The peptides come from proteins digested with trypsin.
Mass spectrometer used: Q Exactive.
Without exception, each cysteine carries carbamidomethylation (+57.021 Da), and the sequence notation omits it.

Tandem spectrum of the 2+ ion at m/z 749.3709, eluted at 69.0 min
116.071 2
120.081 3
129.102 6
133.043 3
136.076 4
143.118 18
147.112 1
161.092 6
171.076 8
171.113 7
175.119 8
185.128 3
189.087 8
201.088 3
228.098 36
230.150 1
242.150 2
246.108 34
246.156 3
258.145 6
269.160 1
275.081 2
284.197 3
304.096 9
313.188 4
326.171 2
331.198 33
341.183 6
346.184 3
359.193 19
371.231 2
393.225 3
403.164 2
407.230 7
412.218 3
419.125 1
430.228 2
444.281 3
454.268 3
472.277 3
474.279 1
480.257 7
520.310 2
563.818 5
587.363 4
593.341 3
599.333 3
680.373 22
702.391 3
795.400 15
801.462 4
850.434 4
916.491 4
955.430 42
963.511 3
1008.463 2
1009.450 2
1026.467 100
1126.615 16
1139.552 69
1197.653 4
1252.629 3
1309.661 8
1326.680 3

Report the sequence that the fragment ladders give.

The precursor at m/z 749.3709 with charge 2+ has a neutral mass of 1496.727 Da.

Stepping through the y ions from the C-terminus, beginning from water plus a proton (19.018):
y1 175.119: +156.101 = R
y2 246.156: +71.037 = A
y3 393.225: +147.069 = F
y4 480.257: +87.032 = S
y5 593.341: +113.084 = L/I
y6 680.373: +87.032 = S
y7 795.400: +115.027 = D
y8 955.430: +160.030 = C(+57.02)
y9 1026.467: +71.037 = A
y10 1139.552: +113.085 = L/I
y11 1252.629: +113.077 = L/I
y12 1309.661: +57.032 = G
From the final y ion to the full peptide (MH+): 188.07 = a gap that fits G + M, or S + T (order open)

b ions: N-terminus first, starting mass one proton (1.007):
b2 189.087: +188.080 = a gap that fits G + M, or S + T (order open)
b3 246.108: +57.021 = G
b4 359.193: +113.085 = L/I
b5 472.277: +113.084 = L/I

Putting the steps together: <188.080>GLLACDSLSFAR. This is not a full sequence. Any L could be I.

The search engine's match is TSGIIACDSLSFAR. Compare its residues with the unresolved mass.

TS accounts for the 188.080 gap (calc. 188.080).
The peptide's calculated mass is 1496.729 Da.

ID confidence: 99%
Fragment matches: 175.119 -> y1 | 246.156 -> y2 | 393.225 -> y3 | 480.257 -> y4 | 593.341 -> y5 | 680.373 -> y6 | 795.400 -> y7 | 955.430 -> y8 | 1026.467 -> y9 | 1139.552 -> y10 | 1252.629 -> y11 | 1309.661 -> y12 | 189.087 -> b2 | 246.108 -> b3 | 359.193 -> b4 | 472.277 -> b5 | 1008.463 -> y9-H2O | 1009.450 -> y9-NH3 | 171.076 -> b2-H2O | 228.098 -> b3-H2O | 341.183 -> b4-H2O | 454.268 -> b5-H2O | 161.092 -> a2 | 331.198 -> a4 | 444.281 -> a5 | 143.118 -> int GI-CO | 171.113 -> int GI | 185.128 -> int IA | 258.145 -> int SGI | 284.197 -> int GII | 371.231 -> int SGII | 120.081 -> imm(F) | 133.043 -> imm(C(cam))